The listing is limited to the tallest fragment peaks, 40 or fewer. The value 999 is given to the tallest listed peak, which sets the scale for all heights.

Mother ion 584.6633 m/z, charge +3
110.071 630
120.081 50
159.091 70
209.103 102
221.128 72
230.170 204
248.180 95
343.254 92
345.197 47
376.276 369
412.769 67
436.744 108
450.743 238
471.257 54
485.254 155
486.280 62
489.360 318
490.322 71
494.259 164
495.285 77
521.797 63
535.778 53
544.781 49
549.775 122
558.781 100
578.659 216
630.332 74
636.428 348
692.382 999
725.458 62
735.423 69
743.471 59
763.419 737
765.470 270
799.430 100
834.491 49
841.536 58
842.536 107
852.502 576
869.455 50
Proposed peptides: {"(+229.16)-LFSDAHSEFLK(+229.16)": "very strong"}
Mods: a TMT 6/10/11-plex tag on the N-terminus and a TMT 6/10/11-plex tag on K11
Calculated monoisotopic mass: 1750.9660 Da
Precursor mass error: +1.2 ppm
Bonds covered: 9 of 10
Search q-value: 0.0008
Protein match: Protein disulfide-isomerase (PDIA3, A0ABI8ACP4)
Position in protein: 163-173
Measured neutral mass: 1750.968 Da
Peaks accounted for: imm H at 110.071, imm F at 120.081, AH internal at 209.103, cleaved tag at 230.170, b1 at 343.254, y1 at 376.276, b6++ at 450.743, b7-H2O++ at 485.254, y6-H2O++ at 486.280, y2 at 489.360, b2 at 490.322, b7++ at 494.259, y6++ at 495.285, y7-H2O++ at 521.797, b8-H2O++ at 549.775, b8++ at 558.781, prec-H2O+++ at 578.659, y3 at 636.428, b4 at 692.382, a5 at 735.423, b5 at 763.419, y4 at 765.470, y5-H2O at 834.491, y5 at 852.502

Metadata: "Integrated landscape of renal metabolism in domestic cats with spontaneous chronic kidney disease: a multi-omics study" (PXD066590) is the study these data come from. Organism(s): Felis catus. Recorded for this sample: material: kidney medulla. Peptides were produced with trypsin as the protease. Analysis was carried out on Orbitrap Fusion Lumos.